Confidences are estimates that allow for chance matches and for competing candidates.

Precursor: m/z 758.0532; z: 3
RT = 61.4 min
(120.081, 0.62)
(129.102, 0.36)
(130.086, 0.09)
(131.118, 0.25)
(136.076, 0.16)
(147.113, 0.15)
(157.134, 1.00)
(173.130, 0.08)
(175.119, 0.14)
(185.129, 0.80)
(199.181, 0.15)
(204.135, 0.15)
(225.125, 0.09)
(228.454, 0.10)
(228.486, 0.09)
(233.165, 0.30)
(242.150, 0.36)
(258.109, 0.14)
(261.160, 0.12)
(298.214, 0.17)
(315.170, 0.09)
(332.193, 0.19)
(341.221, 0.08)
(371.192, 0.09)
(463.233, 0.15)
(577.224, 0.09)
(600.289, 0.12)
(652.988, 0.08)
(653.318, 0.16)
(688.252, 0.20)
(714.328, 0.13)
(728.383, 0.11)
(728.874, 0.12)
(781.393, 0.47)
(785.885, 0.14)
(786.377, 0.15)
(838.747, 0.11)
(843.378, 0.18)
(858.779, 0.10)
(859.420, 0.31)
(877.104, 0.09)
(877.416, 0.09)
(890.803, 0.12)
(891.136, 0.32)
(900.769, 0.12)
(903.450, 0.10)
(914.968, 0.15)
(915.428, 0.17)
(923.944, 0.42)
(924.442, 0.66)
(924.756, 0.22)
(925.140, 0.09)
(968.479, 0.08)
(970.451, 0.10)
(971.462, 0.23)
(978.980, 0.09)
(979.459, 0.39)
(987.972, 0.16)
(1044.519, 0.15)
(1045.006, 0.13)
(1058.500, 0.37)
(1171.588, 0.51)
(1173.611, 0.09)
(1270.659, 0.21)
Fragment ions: 147.113 y1 +K; 204.135 y2 +G; 332.193 y3 +Q; 463.233 y4 +M; 600.289 y5 +H; 843.378 y7 +EN; 1058.500 y9 +SK; 1171.588 y10 +L; 1270.659 y11 +V; 785.885 y14(2+) +DNA; 859.420 y15(2+) +F; 923.944 y16(2+) +E; 987.972 y17(2+) +Q; 1044.519 y18(2+) +L; 185.129 b2 +AL; 298.214 b3 +L; 129.102 y1-18; 130.086 y1-17; 315.170 y3-17; 915.428 y16-17(2+); 979.459 y17-17(2+); 157.134 a2; 242.150 internal-LQ; 258.109 internal-QE; 371.192 internal-LQE; 120.081 imm F; 924.442 y16(2+) isotope
Likeliest peptide: ALLQEFDNAVLSKENHMQGK - firm
Modified residues: none | Chemical formula: C98H158N28O32S | Monoisotopic mass: 2271.1318 Da | Precursor error: +2.6 ppm | Intensity explained: 60% | Bond coverage: 14 of 19 | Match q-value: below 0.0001 | Taxon: Homo sapiens | Measured neutral mass: 2271.138 Da

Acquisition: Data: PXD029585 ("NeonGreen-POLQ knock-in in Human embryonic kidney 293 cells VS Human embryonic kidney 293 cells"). Source organism: Homo sapiens. Protease used: trypsin. Recorded with HCD fragmentation (instrument: Orbitrap Exploris 480).